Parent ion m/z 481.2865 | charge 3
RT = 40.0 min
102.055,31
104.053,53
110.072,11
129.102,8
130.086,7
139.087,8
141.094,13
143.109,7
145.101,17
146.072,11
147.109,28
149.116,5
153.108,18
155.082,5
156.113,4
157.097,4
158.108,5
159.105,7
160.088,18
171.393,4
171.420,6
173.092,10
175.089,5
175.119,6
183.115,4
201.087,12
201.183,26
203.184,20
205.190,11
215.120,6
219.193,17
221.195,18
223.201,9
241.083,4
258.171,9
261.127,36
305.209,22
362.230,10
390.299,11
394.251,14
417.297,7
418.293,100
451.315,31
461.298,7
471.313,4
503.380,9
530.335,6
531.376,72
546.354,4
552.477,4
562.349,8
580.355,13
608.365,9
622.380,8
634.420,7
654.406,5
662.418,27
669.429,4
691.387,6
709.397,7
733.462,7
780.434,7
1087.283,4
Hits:
* (itraq8)-LIMAEEK(itraq8) (80%)
* (itraq8)-LLMAEEK(itraq8) (20%)
Mass alone cannot separate the I and L versions.
Fragment ions for the leading candidate: 451.315 is y1 | 580.355 is y2 | 709.397 is y3 | 780.434 is y4 | 418.293 is b1 | 531.376 is b2 | 662.418 is b3 | 562.349 is y2-H2O | 691.387 is y3-H2O | 390.299 is a1 | 503.380 is a2 | 634.420 is a3 | 173.092 is AE-CO internal | 201.087 is AE internal | 102.055 is imm. E | 104.053 is imm. M | 305.209 is intact tag

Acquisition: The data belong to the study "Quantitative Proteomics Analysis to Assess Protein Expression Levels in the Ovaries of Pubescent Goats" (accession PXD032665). Taxon: Capra hircus. Experimental condition: strain: Anhui white goat; material: ovary; itraq mix: prepubertal and pubertal ovaries. Proteins were subjected to digestion with trypsin. Spectra were acquired on Q Exactive HF.